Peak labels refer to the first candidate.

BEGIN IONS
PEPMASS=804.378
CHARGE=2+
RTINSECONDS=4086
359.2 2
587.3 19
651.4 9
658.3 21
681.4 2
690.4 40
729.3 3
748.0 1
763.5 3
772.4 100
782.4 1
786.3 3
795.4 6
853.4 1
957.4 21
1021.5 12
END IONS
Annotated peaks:
m/z 587.3: b5
m/z 651.4: y3
m/z 690.4: y10^2+
m/z 795.4: prec-H2O^2+
m/z 853.4: y5
m/z 957.4: b9
m/z 1021.5: y7
Putative peptide: [Acetyl]-ADSRDPASDQM[Oxidation]K[TMT6plex], probability 0.90
Mods: acetylation on the N-terminus, oxidation on M11 and a TMT 6/10/11-plex tag on K12 | Backbone bonds with an ion: 4 of 11 | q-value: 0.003 | Protein match: Catalase (Cat, P04762) | Precursor neutral mass: 1606.741 Da

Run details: Sample: Rattus norvegicus. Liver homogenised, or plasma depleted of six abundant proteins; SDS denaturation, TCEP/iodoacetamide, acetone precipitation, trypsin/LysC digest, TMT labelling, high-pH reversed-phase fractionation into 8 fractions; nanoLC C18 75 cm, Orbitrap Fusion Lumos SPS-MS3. Experimental condition: strain: Han Wistar (RjHan:WI); time: 12 weeks on diet; diet: CDAA and CSAA animals mixed in one TMT plex. Digest: trypsin. Fragmentation: CID; instrument: Orbitrap Fusion Lumos. Fragments were measured at unit resolution, so match them within 0.5 m/z.